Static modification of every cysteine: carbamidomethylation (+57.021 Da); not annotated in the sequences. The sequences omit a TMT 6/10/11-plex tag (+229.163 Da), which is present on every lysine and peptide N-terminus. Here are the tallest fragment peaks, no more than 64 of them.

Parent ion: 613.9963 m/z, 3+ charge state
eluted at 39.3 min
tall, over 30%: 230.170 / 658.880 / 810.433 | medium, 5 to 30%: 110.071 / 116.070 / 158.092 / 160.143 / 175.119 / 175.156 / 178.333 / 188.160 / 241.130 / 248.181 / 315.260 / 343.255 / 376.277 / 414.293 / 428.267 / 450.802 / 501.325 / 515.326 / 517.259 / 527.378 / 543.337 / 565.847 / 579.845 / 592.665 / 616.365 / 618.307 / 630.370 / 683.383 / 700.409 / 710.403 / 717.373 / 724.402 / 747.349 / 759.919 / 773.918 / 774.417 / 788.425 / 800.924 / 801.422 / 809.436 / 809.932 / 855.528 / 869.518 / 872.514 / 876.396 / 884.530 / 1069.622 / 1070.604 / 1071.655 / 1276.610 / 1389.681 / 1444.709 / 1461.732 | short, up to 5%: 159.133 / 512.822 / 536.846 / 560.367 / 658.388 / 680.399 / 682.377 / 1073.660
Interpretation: LAEKEETGMAM[+15.9949]R [high, 90%]; or LAEKEETGM[+15.9949]AMR [very low, 10%]
Elemental formula: C71[13C]8H136N18[15N]2O25S2
Ions assigned, assuming the first: 158.092 y1-17, 175.119 y1, 230.170 tag ion, 315.260 a1, 343.255 b1, 414.293 b2, 450.802 b4^2, 515.326 b5^2, 517.259 y5-64, 543.337 b3, 579.845 b6^2, 592.665 parent-64^3, 618.307 y6-64, 630.370 b7^2, 658.880 b8^2, 724.402 b9^2, 747.349 y7-64, 759.919 b10^2, 876.396 y8-64

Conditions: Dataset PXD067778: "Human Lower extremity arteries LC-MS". Material from Homo sapiens was analysed. Sample conditions: material: lower extremity artery. Proteolytic enzyme: trypsin. Which instrument and fragmentation? TripleTOF 5600 and HCD.